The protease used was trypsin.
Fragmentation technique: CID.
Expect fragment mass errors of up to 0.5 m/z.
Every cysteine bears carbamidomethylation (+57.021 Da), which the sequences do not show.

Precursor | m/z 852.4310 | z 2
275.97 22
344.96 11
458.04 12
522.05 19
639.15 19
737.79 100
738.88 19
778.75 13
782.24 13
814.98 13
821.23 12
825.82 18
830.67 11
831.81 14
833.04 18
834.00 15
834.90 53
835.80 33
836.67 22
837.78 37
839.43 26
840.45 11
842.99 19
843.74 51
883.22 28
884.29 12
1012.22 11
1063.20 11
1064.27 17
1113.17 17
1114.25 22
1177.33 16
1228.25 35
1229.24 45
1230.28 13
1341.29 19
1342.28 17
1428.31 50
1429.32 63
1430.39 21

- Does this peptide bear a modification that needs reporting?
  None to report.

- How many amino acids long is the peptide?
  A total of 14 residues.

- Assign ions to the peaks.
  y4 at 522.05, y6 at 782.24, y7 at 883.22, y8 at 1012.22, y9 at 1113.17, y10 at 1228.25, y11 at 1341.29, y12 at 1428.31, y13^2 at 778.75, b2 at 275.97, b7 at 821.23, b3-H2O at 344.96, b4-H2O at 458.04, p-H2O^2 at 842.99, y7 M+1 at 884.29, y11 M+1 at 1342.28

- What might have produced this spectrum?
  {"FQSIDTETFLDFLK": 0.99}

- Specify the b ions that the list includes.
  b2 and b7.

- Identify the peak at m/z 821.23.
  The peak at m/z 821.23 comes from b7, that is, the first 7 residues (FQSIDTE), charge 1+.